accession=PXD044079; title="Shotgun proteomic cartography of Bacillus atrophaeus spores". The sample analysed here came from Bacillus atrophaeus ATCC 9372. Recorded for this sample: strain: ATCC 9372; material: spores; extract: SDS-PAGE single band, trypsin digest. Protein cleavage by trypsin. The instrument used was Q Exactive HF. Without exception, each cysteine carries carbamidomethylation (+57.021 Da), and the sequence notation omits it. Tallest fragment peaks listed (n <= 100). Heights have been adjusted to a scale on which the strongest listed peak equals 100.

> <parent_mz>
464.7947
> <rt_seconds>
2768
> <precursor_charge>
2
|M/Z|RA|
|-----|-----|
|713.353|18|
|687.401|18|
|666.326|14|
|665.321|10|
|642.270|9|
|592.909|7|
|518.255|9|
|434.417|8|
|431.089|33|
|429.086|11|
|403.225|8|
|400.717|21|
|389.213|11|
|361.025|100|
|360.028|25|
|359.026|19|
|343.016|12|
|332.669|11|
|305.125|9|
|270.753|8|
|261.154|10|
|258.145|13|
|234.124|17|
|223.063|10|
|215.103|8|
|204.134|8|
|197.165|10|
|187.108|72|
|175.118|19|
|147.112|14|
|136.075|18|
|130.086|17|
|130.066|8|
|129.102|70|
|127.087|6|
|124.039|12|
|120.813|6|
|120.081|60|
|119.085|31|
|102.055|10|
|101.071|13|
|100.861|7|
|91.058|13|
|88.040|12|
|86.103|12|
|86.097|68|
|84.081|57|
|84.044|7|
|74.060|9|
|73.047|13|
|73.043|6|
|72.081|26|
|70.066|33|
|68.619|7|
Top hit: KIALELGGK (very strong)
Calculated monoisotopic mass: 927.5753 Da; Share of listed intensity explained: 33%; Backbone bonds with an ion: 4 of 8; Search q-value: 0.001; Taxon: Bacillus atrophaeus; Measured neutral mass: 927.575 Da; Order not shown by the fragments: K1-I2, A3-L6
Peak identities:
m/z 147.112: y1
m/z 204.134: y2
m/z 261.154: y3
m/z 687.401: y7
m/z 129.102: y1-H2O
m/z 130.086: y1-NH3
m/z 187.108: y2-NH3
m/z 84.044: immonium E-H2O
m/z 84.081: immonium K-NH3
m/z 86.097: immonium L/I
m/z 102.055: immonium E